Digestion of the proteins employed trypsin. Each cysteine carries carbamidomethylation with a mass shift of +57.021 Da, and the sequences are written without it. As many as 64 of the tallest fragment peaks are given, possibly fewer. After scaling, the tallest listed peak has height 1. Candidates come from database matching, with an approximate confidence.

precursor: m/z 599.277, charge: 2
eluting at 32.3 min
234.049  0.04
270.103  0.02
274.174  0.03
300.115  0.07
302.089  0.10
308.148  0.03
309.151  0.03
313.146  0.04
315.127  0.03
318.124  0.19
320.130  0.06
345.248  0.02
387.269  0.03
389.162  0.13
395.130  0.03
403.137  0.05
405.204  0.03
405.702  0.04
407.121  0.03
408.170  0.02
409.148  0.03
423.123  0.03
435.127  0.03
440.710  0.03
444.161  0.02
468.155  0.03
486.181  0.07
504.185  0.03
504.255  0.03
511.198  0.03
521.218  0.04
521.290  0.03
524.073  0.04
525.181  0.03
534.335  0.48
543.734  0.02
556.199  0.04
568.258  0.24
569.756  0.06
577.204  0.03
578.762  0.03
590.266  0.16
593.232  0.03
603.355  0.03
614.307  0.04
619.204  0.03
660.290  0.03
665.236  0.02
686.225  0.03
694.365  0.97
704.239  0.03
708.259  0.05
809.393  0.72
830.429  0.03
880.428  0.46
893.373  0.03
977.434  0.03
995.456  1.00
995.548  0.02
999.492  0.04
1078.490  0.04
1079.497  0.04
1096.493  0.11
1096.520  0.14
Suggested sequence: TTDADCFVLR
Posterior probability: 0.99
Other candidates: none close
PTMs: only the fixed ones; Formula: C50H80N14O18S; Theoretical neutral mass: 1196.5496 Da; Cleavages seen: 7 of 9
Peak identities: 300.12 -> b3-H2O, 318.12 -> b3, 387.27 -> y3, 389.16 -> b4, 405.20 -> y6++, 486.18 -> b5-H2O, 504.19 -> b5, 534.34 -> y4, 590.27 -> precursor-H2O++, 694.37 -> y5, 809.39 -> y6, 880.43 -> y7, 977.43 -> y8-H2O, 995.46 -> y8, 1078.49 -> y9-H2O, 1079.50 -> y9-H2O iso1, 1096.49 -> y9